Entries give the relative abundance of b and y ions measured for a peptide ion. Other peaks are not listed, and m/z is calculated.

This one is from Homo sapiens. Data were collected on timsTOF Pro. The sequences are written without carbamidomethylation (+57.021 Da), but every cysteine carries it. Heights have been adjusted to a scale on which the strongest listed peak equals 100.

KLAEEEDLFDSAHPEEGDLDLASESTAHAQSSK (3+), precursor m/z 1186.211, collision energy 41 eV
321.177=51.8 (y3)
571.309=29.5 (b5)
743.346=69.6 (b13^2)
772.881=76.8 (y15^2)
815.378=55.4 (b7)
916.448=17.9 (y9)
1036.474=35.7 (y20^2)
1063.482=64.3 (b19^2)
1105.004=100.0 (y21^2)
1120.995=37.5 (b20^2)
1213.056=67.9 (b22^2)
1277.590=39.3 (b11)

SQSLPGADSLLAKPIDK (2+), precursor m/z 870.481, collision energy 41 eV
216.098=88.9 (b2)
262.140=83.3 (y2)
303.130=73.6 (b3)
375.224=58.3 (y3)
416.214=90.3 (b4)
472.277=70.8 (y4)
513.267=80.6 (b5)
600.372=31.9 (y5)
671.409=100.0 (y6)
784.493=95.8 (y7)
843.384=13.9 (b9)
956.468=31.9 (b10)
984.609=40.3 (y9)
1069.552=70.8 (b11)
1099.636=29.2 (y10)
1227.694=68.1 (y12)
1268.684=22.2 (b13)
1324.747=50.0 (y13)
1478.821=13.9 (b15)

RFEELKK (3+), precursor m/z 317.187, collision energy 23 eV
275.208=44.6 (y2)
304.177=100.0 (b2)
388.292=26.6 (y3)
433.219=33.7 (b3)
562.262=28.8 (b4)
646.377=6.5 (y5)

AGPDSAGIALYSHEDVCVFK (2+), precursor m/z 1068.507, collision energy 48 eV
294.181=78.9 (y2)
341.146=46.8 (b4)
393.250=39.5 (y3)
428.178=41.3 (b5)
499.215=100.0 (b6)
553.280=50.4 (y4)
556.236=49.5 (b7)
652.349=39.5 (y5)
669.320=56.0 (b8)
740.357=60.5 (b9)
767.376=46.8 (y6)
853.441=9.2 (b10)
896.418=29.3 (y7)
1016.505=43.1 (b11)
1033.477=29.3 (y8)
1120.509=41.3 (y9)
1240.596=22.0 (b13)
1283.573=9.2 (y10)
1396.657=21.1 (y11)
1467.694=9.2 (y12)

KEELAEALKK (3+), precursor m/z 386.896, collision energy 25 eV
230.168=61.5 (y4^2)
258.145=45.8 (b2)
275.208=77.1 (y2)
286.158=44.8 (b5^2)
387.187=61.5 (b3)
388.292=37.5 (y3)
459.329=50.0 (y4)
500.271=96.9 (b4)
515.793=50.0 (y9^2)
571.309=61.5 (b5)
588.372=100.0 (y5)
659.409=71.9 (y6)
772.493=38.5 (y7)
884.472=46.9 (b8)

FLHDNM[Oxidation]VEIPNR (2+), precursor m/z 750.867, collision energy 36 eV
386.215=100.0 (y3)
398.219=94.5 (b3)
499.299=33.3 (y4)
513.246=54.6 (b4)
627.289=13.1 (b5)
628.341=34.4 (y5)
727.410=30.6 (y6)
774.324=56.8 (b6)
873.392=32.8 (b7)
874.445=13.7 (y7)
988.488=44.3 (y8)
1002.435=22.4 (b8)
1103.515=14.8 (y9)
1115.519=6.6 (b9)
1240.574=37.2 (y10)
1326.615=14.2 (b11)
1353.658=11.5 (y11)

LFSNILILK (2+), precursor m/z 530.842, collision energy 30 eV
260.197=40.9 (y2)
348.192=19.7 (b3)
373.281=23.9 (y3)
462.235=33.6 (b4)
486.365=31.3 (y4)
575.319=29.3 (b5)
599.449=15.8 (y5)
688.403=18.2 (b6)
713.492=29.7 (y6)
800.524=100.0 (y7)
801.487=16.2 (b7)
947.592=27.4 (y8)

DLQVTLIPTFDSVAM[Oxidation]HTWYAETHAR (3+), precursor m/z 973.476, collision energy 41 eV
246.156=28.6 (y2)
357.177=81.8 (b3)
424.206=3.9 (y7^2)
456.245=28.2 (b4)
557.293=28.2 (b5)
613.305=16.6 (y5)
636.299=31.3 (y10^2)
670.377=46.3 (b6)
684.342=17.4 (y6)
745.336=13.5 (y12^2)
783.461=37.1 (b7)
847.406=18.2 (y7)
880.514=12.7 (b8)
895.899=25.1 (y15^2)
1019.957=18.5 (y17^2)
1033.485=11.2 (y8)
1036.511=31.3 (b18^2)
1068.484=100.0 (y18^2)
1125.026=67.2 (y19^2)
1134.533=3.9 (y9)
1181.568=42.1 (y20^2)
1232.092=30.5 (y21^2)
1271.592=10.0 (y10)
1281.626=16.2 (y22^2)

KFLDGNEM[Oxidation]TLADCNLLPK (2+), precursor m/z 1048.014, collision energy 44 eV
244.166=87.8 (y2)
389.255=72.2 (b3)
470.334=52.2 (y4)
504.282=100.0 (b4)
675.346=60.0 (b6)
744.407=31.1 (y6)
804.389=50.0 (b7)
859.434=36.7 (y7)
1043.555=44.4 (y9)
1052.472=11.1 (b9)
1144.603=54.4 (y10)
1236.593=30.0 (b11)

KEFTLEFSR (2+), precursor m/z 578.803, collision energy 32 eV
258.145=37.4 (b2)
262.151=31.5 (y2)
405.213=41.9 (b3)
409.219=38.6 (y3)
506.261=21.2 (b4)
538.262=64.7 (y4)
619.345=26.1 (b5)
651.346=64.7 (y5)
748.388=24.9 (b6)
752.394=100.0 (y6)
895.456=11.2 (b7)
899.462=71.4 (y7)
982.488=10.0 (b8)
1028.505=80.9 (y8)